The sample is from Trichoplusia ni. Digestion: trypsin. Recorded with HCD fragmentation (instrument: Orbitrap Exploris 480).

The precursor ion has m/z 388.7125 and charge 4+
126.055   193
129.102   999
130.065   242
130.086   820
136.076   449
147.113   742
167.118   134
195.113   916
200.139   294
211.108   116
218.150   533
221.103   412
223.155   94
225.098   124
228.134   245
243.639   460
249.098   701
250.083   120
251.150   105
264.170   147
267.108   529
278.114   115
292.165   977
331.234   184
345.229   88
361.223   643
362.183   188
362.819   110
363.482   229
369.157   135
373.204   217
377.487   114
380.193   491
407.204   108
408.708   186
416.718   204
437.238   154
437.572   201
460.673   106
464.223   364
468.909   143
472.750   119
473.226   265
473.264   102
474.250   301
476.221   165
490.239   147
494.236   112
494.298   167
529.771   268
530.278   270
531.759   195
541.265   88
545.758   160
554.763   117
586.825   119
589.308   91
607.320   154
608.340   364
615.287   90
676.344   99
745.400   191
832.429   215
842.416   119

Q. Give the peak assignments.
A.
147.113 y1
218.150 y2
331.234 y3
494.298 y4
608.340 y5
745.400 y6
373.204 y6^2+
832.429 y7
416.718 y7^2+
473.264 y8^2+
530.278 y9^2+
586.825 y10^2+
437.238 y11^3+
380.193 b3
607.320 b5
472.750 b8^2+
529.771 b9^2+
129.102 y1-H2O
130.086 y1-NH3
200.139 y2-H2O
362.183 b3-H2O
589.308 b5-H2O
494.236 int EHLN
136.076 imm Y
437.572 y11^3+ iso1

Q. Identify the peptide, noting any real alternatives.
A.
- LEHLNLSHNYLAK | firm

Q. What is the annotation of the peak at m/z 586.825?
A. The signal at m/z 586.825 corresponds to y10^2+, namely the last 10 residues (LNLSHNYLAK), charge 2+.

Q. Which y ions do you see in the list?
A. y1, y2, y3, y4, y5, y6, y7, y8, y9, y10 and y11.